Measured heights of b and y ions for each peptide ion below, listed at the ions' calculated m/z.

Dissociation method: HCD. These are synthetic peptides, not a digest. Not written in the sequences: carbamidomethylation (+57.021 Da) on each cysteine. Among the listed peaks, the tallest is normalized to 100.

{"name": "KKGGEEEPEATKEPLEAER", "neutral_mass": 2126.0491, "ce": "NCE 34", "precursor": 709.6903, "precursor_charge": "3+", "mz": [129.10, 175.12, 257.20, 304.16, 314.22, 357.69, 375.20, 428.21, 486.26, 492.74, 500.28, 504.24, 528.25, 536.79, 572.30, 578.78, 617.33, 629.33, 636.83, 642.83, 685.35, 707.35, 714.38, 749.87, 758.37, 814.39, 843.42, 907.43, 935.94, 971.52, 984.46, 999.98, 1055.50, 1072.56, 1143.60, 1156.55, 1369.70], "int": [56, 13, 7, 2, 1, 8, 12, 4, 6, 3, 2, 8, 3, 3, 4, 2, 8, 4, 1, 2, 17, 12, 100, 2, 14, 2, 33, 2, 16, 13, 6, 8, 7, 11, 5, 7, 5], "annotation": ["b2++", "y1+", "b2+", "y2+", "b3+", "y6++", "y3+", "b8++", "y8++", "b9++", "b5+", "y4+", "b10++", "y9++", "y10++", "b11++", "y5+", "b6+", "y11++", "b12++", "y12++", "b13++", "y6+", "y13++", "b7+", "y14++", "y7+", "y16++", "y17++", "y8+", "b9+", "y18++", "b10+", "y9+", "y10+", "b11+", "y12+"]}

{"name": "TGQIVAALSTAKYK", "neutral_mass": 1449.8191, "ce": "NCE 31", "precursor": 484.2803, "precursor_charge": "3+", "mz": [147.11, 159.08, 287.14, 305.68, 310.18, 400.22, 405.74, 438.27, 441.26, 476.78, 509.31, 526.31, 570.32, 571.33, 582.85, 610.36, 641.36, 646.88, 675.39, 697.39, 810.47, 881.51, 952.55, 1051.61], "int": [43, 40, 56, 6, 16, 14, 14, 12, 17, 46, 20, 49, 19, 5, 28, 36, 16, 6, 21, 100, 33, 34, 49, 17], "annotation": ["y1+", "b2+", "b3+", "y5++", "y2+", "b4+", "y7++", "y3+", "y8++", "y9++", "y4+", "y10++", "b6+", "b12++", "y11++", "y5+", "b7+", "y12++", "y13++", "y6+", "y7+", "y8+", "y9+", "y10+"]}

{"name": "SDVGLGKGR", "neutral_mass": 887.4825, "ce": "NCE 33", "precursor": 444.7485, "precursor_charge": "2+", "mz": [175.12, 203.07, 209.13, 232.14, 265.67, 294.18, 302.13, 343.72, 359.16, 360.24, 401.23, 417.26, 530.34, 587.36, 686.43, 801.46], "int": [11, 24, 2, 6, 5, 22, 5, 26, 11, 4, 7, 51, 20, 100, 22, 2], "annotation": ["y1+", "b2+", "y4++", "y2+", "y5++", "y6++", "b3+", "y7++", "b4+", "y3+", "y8++", "y4+", "y5+", "y6+", "y7+", "y8+"]}

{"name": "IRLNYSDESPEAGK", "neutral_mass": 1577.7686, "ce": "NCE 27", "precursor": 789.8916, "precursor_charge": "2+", "mz": [147.11, 204.13, 270.19, 275.17, 383.28, 404.21, 497.32, 501.27, 539.76, 588.30, 652.81, 660.38, 688.33, 716.84, 717.34, 733.35, 747.41, 832.37, 862.44, 919.40, 991.48, 1078.52, 1082.46, 1196.51, 1304.61, 1309.59, 1375.65, 1432.67], "int": [27, 82, 13, 100, 3, 3, 7, 78, 6, 48, 15, 10, 11, 6, 52, 4, 6, 7, 71, 10, 44, 89, 8, 5, 69, 12, 60, 25], "annotation": ["y1+", "y2+", "b2+", "y3+", "b3+", "y4+", "b4+", "y5+", "b9++", "y6+", "b11++", "b5+", "b12++", "b13++", "y7+", "y13++", "b6+", "y8+", "b7+", "y9+", "b8+", "b9+", "y10+", "y11+", "b11+", "y12+", "b12+", "b13+"]}

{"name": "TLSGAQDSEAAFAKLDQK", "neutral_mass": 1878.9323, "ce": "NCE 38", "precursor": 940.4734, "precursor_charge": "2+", "mz": [147.11, 215.14, 275.17, 302.17, 359.19, 390.20, 430.23, 503.28, 631.38, 673.32, 702.41, 833.41, 849.48, 920.52, 991.56, 1120.60, 1207.63, 1322.66, 1450.72, 1578.78], "int": [27, 100, 67, 16, 8, 62, 18, 92, 94, 4, 73, 4, 62, 56, 53, 21, 38, 36, 3, 4], "annotation": ["y1+", "b2+", "y2+", "b3+", "b4+", "y3+", "b5+", "y4+", "y5+", "b7+", "y6+", "y16++", "y7+", "y8+", "y9+", "y10+", "y11+", "y12+", "y13+", "y15+"]}

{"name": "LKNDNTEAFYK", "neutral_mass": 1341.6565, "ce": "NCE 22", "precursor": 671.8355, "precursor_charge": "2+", "mz": [147.11, 242.19, 310.18, 356.23, 457.24, 471.26, 517.25, 528.28, 551.25, 585.30, 598.78, 615.29, 657.32, 686.35, 758.37, 815.39, 872.41, 886.43, 987.44, 1033.49, 1101.48, 1196.56, 1229.58], "int": [15, 65, 21, 10, 9, 15, 1, 13, 2, 4, 1, 61, 6, 2, 6, 6, 13, 5, 13, 12, 100, 10, 1], "annotation": ["y1+", "b2+", "y2+", "b3+", "y3+", "b4+", "b9++", "y4+", "y9++", "b5+", "b10++", "y10++", "y5+", "b6+", "y6+", "b7+", "y7+", "b8+", "y8+", "b9+", "y9+", "b10+", "y10+"]}

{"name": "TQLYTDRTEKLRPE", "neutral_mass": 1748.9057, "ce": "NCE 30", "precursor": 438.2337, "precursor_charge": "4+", "mz": [148.06, 230.11, 245.11, 257.65, 321.70, 343.20, 343.53, 381.88, 386.22, 401.21, 415.56, 469.91, 507.61, 514.30, 514.80, 534.96, 550.29, 572.31, 622.83, 642.39, 704.36, 760.91, 771.44], "int": [12, 20, 29, 1, 4, 3, 3, 2, 4, 9, 7, 22, 21, 18, 19, 1, 2, 16, 100, 6, 74, 3, 1], "annotation": ["y1+", "b2+", "y2+", "y4++", "y5++", "b3+", "y8+++", "y9+++", "y6++", "y3+", "y10+++", "y11+++", "y12+++", "y4+", "y8++", "b13+++", "y13+++", "y9++", "y10++", "y5+", "y11++", "y12++", "y6+"]}